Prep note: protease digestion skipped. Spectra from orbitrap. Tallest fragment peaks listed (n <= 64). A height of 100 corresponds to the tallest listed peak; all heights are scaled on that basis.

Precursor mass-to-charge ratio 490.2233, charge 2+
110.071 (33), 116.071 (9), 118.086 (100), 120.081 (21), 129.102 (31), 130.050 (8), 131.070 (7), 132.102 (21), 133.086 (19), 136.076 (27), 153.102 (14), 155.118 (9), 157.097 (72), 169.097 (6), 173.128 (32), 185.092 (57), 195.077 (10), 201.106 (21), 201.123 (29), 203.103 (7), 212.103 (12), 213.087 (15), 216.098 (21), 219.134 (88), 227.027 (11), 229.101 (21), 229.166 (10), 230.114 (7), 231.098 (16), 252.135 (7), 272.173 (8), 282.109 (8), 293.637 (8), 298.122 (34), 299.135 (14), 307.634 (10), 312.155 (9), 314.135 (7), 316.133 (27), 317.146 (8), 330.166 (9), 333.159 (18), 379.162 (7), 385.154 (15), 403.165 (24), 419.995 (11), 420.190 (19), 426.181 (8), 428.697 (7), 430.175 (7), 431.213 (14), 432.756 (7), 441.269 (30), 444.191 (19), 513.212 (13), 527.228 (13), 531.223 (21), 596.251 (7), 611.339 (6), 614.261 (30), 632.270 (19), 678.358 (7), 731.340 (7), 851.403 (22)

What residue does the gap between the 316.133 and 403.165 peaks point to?
Peak-to-peak difference 87.032; matches serine (S), residue mass 87.032.

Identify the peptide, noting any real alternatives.
SPMSQTETV (confident)

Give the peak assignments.
y1 = 118.086; a2 = 157.097; b2 = 185.092; internal-PM-CO = 201.106; y2-H2O = 201.123; internal-TE-CO = 203.103; internal-QT-H2O = 212.103; internal-TE-H2O = 213.087; internal-SQ = 216.098; y2 = 219.134; internal-PM = 229.101; internal-QT = 230.114; internal-TE = 231.098; b3-H2O = 298.122; internal-SQT-H2O = 299.135; b3 = 316.133; internal-SQT = 317.146; y3-H2O = 330.166; b4-H2O = 385.154; b4 = 403.165; y4-H2O = 431.213; internal-PMSQ = 444.191; b5-H2O = 513.212; b5 = 531.223; b6-H2O = 614.261; b6 = 632.270

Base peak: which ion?
m/z 118.086 is due to y1, that is, the last residue (V), charge 1+.